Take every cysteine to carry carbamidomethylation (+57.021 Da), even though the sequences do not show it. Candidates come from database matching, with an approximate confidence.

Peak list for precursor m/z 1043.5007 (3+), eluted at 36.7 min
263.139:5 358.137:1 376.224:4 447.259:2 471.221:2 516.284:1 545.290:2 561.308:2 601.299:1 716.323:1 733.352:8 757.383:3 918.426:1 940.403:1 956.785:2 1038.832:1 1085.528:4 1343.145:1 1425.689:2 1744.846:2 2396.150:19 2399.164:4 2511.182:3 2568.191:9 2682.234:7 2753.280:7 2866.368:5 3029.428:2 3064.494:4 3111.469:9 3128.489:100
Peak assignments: y7+ (757.38); y14+ (1425.69); y22++ (1085.53); y24+ (2396.15); y25+ (2511.18); y26+ (2568.19); y27+ (2682.23); y28+ (2753.28); y28+++ (918.43); y29+ (2866.37); y30+ (3029.43); b2+ (263.14); b3+ (376.22); b4+ (447.26); b5+ (561.31); b7+ (733.35); b6-NH3+ (601.30); b7-NH3+ (716.32); precursor+ (3128.49); ANGD internal (358.14)
Putative peptide: VYLANGDPEGAAEVVAM(+15.99)APADAKDPDLDAAR
Conf.: probable, 90%
Other candidates: n/a
Modifications: oxidation on M17
Calculated mass: 3127.4768 Da
Error: +1.1 ppm
Intensity explained: 86%
Bonds covered: 10 of 30
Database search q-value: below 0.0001
Protein: Thioredoxin (CCNA_00109, A0A0H3C5Z7)
Order taken from the database: P8-E9, G10-M17, A18-D24, P25-R31

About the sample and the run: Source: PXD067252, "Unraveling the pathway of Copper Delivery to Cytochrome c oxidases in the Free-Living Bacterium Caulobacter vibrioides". Sample: Caulobacter vibrioides NA1000. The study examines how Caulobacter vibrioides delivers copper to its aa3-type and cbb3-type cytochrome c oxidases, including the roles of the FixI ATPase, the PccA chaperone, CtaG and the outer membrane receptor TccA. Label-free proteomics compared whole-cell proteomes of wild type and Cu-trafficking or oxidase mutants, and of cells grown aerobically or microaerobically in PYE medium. The sample: strain: NA1000; material: whole cells. The protease here was trypsin. Instrument used: timsTOF Pro.